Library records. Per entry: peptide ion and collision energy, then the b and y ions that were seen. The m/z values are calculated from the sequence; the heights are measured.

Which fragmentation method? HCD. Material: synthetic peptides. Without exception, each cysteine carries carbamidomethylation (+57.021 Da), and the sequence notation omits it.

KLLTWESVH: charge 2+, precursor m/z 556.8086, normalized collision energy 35
[
[156.08,100.0%] <y1>
[242.19,10.6%] <b2>
[255.15,13.4%] <y2>
[342.18,20.7%] <y3>
[355.27,10.8%] <b3>
[456.32,3.4%] <b4>
[471.22,11.8%] <y4>
[642.40,2.3%] <b5>
[657.30,16.9%] <y5>
[758.35,24.1%] <y6>
[771.44,2.7%] <b6>
[858.47,3.6%] <b7>
[871.43,33.8%] <y7>
[957.54,4.5%] <b8>
[984.51,13.1%] <y8>
]

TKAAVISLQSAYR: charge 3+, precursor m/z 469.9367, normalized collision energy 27
[
[175.12,6.9%] <y1>
[230.15,5.6%] <b2>
[248.63,2.3%] <y4²⁺>
[292.69,1.0%] <b6²⁺>
[301.19,1.3%] <b3>
[312.66,6.4%] <y5²⁺>
[336.21,7.7%] <b7²⁺>
[338.18,10.6%] <y2>
[369.20,4.7%] <y6²⁺>
[372.22,4.3%] <b4>
[392.75,1.2%] <b8²⁺>
[409.22,18.3%] <y3>
[412.72,1.6%] <y7²⁺>
[456.78,0.5%] <b9²⁺>
[469.26,2.9%] <y8²⁺>
[471.29,31.3%] <b5>
[496.25,100.0%] <y4>
[500.30,0.5%] <b10²⁺>
[584.38,19.4%] <b6>
[624.31,92.0%] <y5>
[671.41,39.3%] <b7>
[737.39,15.1%] <y6>
[784.49,10.6%] <b8>
[824.43,22.1%] <y7>
[912.55,1.2%] <b9>
[937.51,1.4%] <y8>
]

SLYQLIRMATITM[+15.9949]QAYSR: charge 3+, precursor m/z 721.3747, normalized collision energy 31
[
[175.12,38.9%] <y1>
[201.12,89.7%] <b2>
[262.15,22.7%] <y2>
[364.19,21.7%] <b3>
[386.18,6.0%] <y6²⁺>
[425.21,54.3%] <y3>
[436.70,24.1%] <y7²⁺>
[437.76,36.4%] <b7²⁺>
[492.25,9.4%] <b4>
[496.25,64.6%] <y4>
[589.32,21.3%] <b10²⁺>
[605.33,16.2%] <b5>
[624.31,72.0%] <y5>
[722.86,21.0%] <y12²⁺>
[771.35,47.7%] <y6>
[779.40,49.6%] <y13²⁺>
[835.94,79.6%] <y14²⁺>
[872.39,100.0%] <y7>
[874.51,19.4%] <b7>
[899.97,75.9%] <y15²⁺>
[950.99,7.5%] <b16²⁺>
[981.50,91.9%] <y16²⁺>
[1005.55,8.7%] <b8>
[1076.59,18.2%] <b9>
[1086.52,25.6%] <y9>
[1177.64,27.7%] <b10>
[1290.72,23.8%] <b11>
]

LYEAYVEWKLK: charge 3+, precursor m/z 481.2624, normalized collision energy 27
[
[147.11,21.5%] <y1>
[260.20,21.2%] <y2>
[277.15,48.2%] <b2>
[287.69,6.5%] <y4²⁺>
[352.21,2.0%] <y5²⁺>
[388.29,20.0%] <y3>
[401.74,13.3%] <y6²⁺>
[406.20,8.7%] <b3>
[477.23,13.7%] <b4>
[483.28,35.3%] <y7²⁺>
[518.79,49.6%] <y8²⁺>
[583.32,100.0%] <y9²⁺>
[640.30,7.5%] <b5>
[648.34,0.6%] <b10²⁺>
[664.85,90.4%] <y10²⁺>
[703.41,76.8%] <y5>
[739.37,1.9%] <b6>
[802.48,49.1%] <y6>
[868.41,0.7%] <b7>
[965.55,29.6%] <y7>
[1036.58,29.6%] <y8>
[1054.49,0.5%] <b8>
[1165.63,4.1%] <y9>
[1182.58,2.1%] <b9>
]